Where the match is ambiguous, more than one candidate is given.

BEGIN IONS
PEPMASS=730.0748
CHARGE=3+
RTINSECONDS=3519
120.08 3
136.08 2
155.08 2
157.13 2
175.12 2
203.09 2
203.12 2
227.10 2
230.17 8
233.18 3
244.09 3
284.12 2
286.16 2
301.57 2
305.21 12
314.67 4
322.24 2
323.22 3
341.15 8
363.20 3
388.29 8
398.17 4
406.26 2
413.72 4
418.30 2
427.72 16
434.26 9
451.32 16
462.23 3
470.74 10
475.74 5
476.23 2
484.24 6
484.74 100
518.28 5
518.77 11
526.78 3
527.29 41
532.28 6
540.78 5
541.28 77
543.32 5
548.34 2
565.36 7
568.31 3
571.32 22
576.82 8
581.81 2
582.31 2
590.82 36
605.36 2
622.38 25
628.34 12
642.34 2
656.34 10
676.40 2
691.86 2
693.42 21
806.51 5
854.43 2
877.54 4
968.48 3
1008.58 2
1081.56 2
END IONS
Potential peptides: {"[TMTpro]-EHGPENIVMAIAGNK[TMTpro]": 0.99}
Mods: a TMTpro tag on the N-terminus and a TMTpro tag on K15
Bonds covered: 14 of 14
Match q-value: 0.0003
Neutral mass: 2187.203 Da
Order not shown by the fragments: none
Annotated peaks: 155.08: int(GP); 203.09: int(MA); 227.10: int(PE); 244.09: int(EN); 284.12: int(GPE); 286.16: b2^2; 305.21: cleaved tag; 314.67: b3^2; 341.15: int(PEN); 363.20: b4^2; 398.17: int(GPEN); 406.26: a1; 427.72: b5^2; 434.26: b1; 451.32: y1; 475.74: b6-H2O^2; 476.23: b6-NH3^2; 484.74: b6^2; 532.28: b7-H2O^2; 541.28: b7^2; 543.32: a2; 548.34: y2-NH3; 565.36: y2; 571.32: b2; 581.81: b8-H2O^2; 582.31: b8-NH3^2; 590.82: b8^2; 605.36: y3-NH3; 622.38: y3; 628.34: b3; 656.34: b9^2; 676.40: y4-NH3; 691.86: b10^2; 693.42: y4; 806.51: y5; 854.43: b5; 877.54: y6; 968.48: b6; 1008.58: y7; 1081.56: b7

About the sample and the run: Sample origin: Rattus norvegicus. Conditions of this sample: material: whole brain. Digested with trypsin. The fragmentation method was HCD, and the measurements were made on Orbitrap Fusion.